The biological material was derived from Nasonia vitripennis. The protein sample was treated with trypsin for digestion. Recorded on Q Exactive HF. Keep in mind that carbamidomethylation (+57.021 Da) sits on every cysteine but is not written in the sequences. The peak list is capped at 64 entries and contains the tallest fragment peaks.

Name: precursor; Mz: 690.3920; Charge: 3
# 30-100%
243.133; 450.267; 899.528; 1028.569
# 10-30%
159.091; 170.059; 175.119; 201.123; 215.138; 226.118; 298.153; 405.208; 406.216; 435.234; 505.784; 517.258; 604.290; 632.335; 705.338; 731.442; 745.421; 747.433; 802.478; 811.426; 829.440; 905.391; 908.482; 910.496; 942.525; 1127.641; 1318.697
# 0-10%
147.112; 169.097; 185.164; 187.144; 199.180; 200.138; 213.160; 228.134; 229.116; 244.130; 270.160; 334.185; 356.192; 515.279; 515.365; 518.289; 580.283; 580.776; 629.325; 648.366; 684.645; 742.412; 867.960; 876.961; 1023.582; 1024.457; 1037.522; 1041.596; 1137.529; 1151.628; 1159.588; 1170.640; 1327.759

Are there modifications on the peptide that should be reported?
Negative.

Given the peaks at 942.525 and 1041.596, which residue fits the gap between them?
The two peaks differ by 99.071; this matches valine (V), residue mass 99.068.

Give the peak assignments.
175.12 (y1); 515.37 (y4); 731.44 (y6); 802.48 (y7); 899.53 (y8); 450.27 (y8^2); 1028.57 (y9); 1127.64 (y10); 1327.76 (y12); 244.13 (b2); 515.28 (b5); 629.33 (b6); 742.41 (b7); 829.44 (b8); 942.53 (b9); 1041.60 (b10); 1170.64 (b11); 505.78 (y9-H2O^2); 226.12 (b2-H2O); 811.43 (b8-H2O); 406.22 (b8-H2O^2); 1023.58 (b10-H2O); 169.10 (int PA); 185.16 (int LV-CO); 200.14 (int NI-CO); 201.12 (int IS); 213.16 (int LV); 215.14 (int EI-CO); 228.13 (int NI); 229.12 (int VE); 243.13 (int EI)

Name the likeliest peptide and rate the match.
#1 DKTAVNISLVEPASEIVKR, firm
Probably mixed in: WKPVHTPALEYLNIGNSK (3+), giving 147.11 (y1); 405.21 (y4); 518.29 (y5); 632.34 (y6); 648.37 (b5); 745.42 (y7); 908.48 (y8); 1037.52 (y9); 1318.70 (y12)